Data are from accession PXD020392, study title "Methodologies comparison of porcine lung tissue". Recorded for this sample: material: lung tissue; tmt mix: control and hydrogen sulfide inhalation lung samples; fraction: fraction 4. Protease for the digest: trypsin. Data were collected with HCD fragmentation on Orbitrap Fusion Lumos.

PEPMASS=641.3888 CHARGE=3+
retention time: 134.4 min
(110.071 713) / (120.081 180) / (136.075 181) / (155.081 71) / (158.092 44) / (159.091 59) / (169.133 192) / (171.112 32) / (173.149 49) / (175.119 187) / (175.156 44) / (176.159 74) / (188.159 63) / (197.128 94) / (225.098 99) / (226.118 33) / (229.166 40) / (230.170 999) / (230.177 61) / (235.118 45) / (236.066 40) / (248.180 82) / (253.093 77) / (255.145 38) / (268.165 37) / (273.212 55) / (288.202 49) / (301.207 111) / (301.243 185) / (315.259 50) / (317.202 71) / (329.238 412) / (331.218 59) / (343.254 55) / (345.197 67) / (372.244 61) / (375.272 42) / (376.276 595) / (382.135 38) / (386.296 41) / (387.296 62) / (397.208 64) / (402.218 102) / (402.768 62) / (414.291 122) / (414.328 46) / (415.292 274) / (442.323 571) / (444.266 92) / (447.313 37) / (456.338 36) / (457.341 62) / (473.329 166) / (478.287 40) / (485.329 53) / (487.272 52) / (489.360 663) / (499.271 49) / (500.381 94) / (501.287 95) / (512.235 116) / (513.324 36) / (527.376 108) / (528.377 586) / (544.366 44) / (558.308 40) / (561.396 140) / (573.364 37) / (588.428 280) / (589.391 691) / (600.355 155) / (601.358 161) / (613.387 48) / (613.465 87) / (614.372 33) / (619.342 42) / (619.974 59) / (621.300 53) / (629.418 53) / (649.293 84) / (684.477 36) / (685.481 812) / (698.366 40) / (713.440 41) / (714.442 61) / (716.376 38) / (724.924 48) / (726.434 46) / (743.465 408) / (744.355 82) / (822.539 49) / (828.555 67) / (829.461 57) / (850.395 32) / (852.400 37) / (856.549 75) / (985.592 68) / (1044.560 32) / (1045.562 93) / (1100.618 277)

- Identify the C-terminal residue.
  The residue is lysine (K).

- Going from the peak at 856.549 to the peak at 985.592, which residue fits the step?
  A difference of 129.043 is observed; it matches glutamate (E), residue mass 129.043.

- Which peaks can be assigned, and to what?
  110.07 = immonium H; 120.08 = immonium F; 155.08 = PG internal; 169.13 = PV-CO internal; 171.11 = GI internal; 197.13 = PV internal; 225.10 = DH-CO internal; 230.17 = intact tag; 235.12 = HP internal; 253.09 = DH internal; 268.17 = PGI internal; 301.24 = a1; 329.24 = b1; 376.28 = y1; 382.14 = EDH internal; 397.21 = PGIE internal; 414.33 = a2; 442.32 = b2; 489.36 = y2; 512.24 = PGIED internal; 561.40 = a3; 588.43 = y3; 589.39 = b3; 619.34 = b9++; 649.29 = PGIEDH internal; 685.48 = y4; 743.47 = b5; 822.54 = y5; 828.56 = a6; 856.55 = b6; 985.59 = b7; 1100.62 = b8

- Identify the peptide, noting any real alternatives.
  1. (tmt)-VLFPGIEDHPVLK(tmt) (prob. 99%)